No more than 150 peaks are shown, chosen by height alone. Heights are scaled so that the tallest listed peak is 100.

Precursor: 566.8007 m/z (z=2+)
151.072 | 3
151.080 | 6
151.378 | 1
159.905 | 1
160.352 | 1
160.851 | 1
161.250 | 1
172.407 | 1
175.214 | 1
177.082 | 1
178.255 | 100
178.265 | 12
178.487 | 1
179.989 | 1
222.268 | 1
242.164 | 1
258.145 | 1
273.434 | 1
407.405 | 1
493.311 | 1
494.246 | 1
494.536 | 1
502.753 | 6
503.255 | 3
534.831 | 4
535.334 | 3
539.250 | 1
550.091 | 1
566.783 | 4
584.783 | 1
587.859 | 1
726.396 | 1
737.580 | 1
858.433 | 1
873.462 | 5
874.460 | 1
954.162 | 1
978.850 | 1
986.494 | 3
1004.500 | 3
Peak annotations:
  726.396 y6
  873.462 y7 +F
  1004.500 y8 +M
  502.753 y8++
  494.246 b4
  858.433 b7 +HQV
  986.494 b8 +Q
  258.145 y2-NH3
  503.255 y8++ isotope
  874.460 y7 isotope
Peptide: KMFSHQVQK
Posterior probability: 0.90
Mass error: +0.8 ppm
Bonds covered: 6 of 8
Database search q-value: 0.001
Organism: Homo sapiens

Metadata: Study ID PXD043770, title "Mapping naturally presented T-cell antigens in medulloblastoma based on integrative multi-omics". Sample organism: Homo sapiens. Recorded for this sample: material: brain tumor tissue; clinical group: medulloblastoma; extract: HLA class I immunoprecipitation (W6/32). Protease: none. Instrument: Orbitrap Fusion Lumos; fragmentation: CID.